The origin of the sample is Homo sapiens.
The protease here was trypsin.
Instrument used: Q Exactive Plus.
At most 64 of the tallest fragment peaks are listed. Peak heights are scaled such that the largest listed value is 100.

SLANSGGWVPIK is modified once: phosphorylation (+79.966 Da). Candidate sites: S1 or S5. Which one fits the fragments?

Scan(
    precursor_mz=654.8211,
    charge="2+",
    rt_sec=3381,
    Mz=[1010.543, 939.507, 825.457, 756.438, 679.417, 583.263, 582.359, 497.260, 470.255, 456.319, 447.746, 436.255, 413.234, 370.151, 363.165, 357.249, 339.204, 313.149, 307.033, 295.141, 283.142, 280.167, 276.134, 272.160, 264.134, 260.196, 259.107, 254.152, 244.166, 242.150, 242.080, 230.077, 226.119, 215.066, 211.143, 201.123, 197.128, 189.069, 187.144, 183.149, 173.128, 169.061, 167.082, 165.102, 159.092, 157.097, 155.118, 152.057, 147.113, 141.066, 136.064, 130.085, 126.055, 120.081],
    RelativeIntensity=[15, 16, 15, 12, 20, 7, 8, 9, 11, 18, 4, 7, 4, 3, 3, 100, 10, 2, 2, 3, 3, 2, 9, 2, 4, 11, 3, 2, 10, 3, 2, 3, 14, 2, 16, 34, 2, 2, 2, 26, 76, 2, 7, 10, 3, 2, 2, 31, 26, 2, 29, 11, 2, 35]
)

The modification must be on S5, not on S1, to fit b2 at 201.123 and b3 at 272.160. S5 is the site: SLANS[Phospho]GGWVPIK.

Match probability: 99%
Peak labels: y1 147.11, y2 260.20, y3 357.25, y4 456.32, y7 756.44, b2 201.12, b3 272.16, y1-NH3 130.09, y8-H3PO4 825.46, y8-H3PO4++ 413.23, y9-H3PO4 939.51, y9-H3PO4++ 470.26, y10-H3PO4 1010.54, b3-H2O 254.15, a2 173.13, a3 244.17, int. PI-CO 183.15, int. VP 197.13, int. PI 211.14, imm(W) 159.09